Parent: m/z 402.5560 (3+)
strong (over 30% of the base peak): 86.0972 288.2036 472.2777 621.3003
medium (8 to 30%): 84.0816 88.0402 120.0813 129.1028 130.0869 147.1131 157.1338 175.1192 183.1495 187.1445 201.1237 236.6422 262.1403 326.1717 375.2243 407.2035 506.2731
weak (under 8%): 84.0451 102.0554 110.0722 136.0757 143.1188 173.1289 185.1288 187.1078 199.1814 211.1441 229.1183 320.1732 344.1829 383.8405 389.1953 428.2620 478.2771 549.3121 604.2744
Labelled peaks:
147.1131 → y1 +K
262.1403 → y2 +D
375.2243 → y3 +L
472.2777 → y4 +P
236.6422 → y4(2+)
320.1732 → b2 +RY
407.2035 → b3 +S
506.2731 → b4 +V
621.3003 → b5 +D
129.1028 → y1-18
130.0869 → y1-17
389.1953 → b3-18
604.2744 → b5-17
478.2771 → a4
183.1495 → internal IP-28
187.1078 → internal SV
201.1237 → internal DI-28
211.1441 → internal IP
229.1183 → internal DI
326.1717 → internal DIP
84.0816 → Imm-K-17
86.0972 → Imm-L/I
88.0402 → Imm-D
136.0757 → Imm-Y
Peptide matches:
#1 RYSVDIPLDK (99%)
Elemental formula: C54H88N14O17; Monoisotopic mass: 1204.6452 Da; Precursor error: +0.8 ppm; Bonds covered: 8 of 9; Protein match: Large ribosomal subunit protein eL27 (RPL27, P61353); Position in protein: 84-93; Taxon: Homo sapiens; Specificity: one end was not made by the enzyme; Stretches of unproven order: R1-Y2

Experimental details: Sample from Homo sapiens. Recorded for this sample: treatment: vehicle (DMSO); time: 7 h; method: label-free. The protease here was trypsin. Fragmentation method: HCD.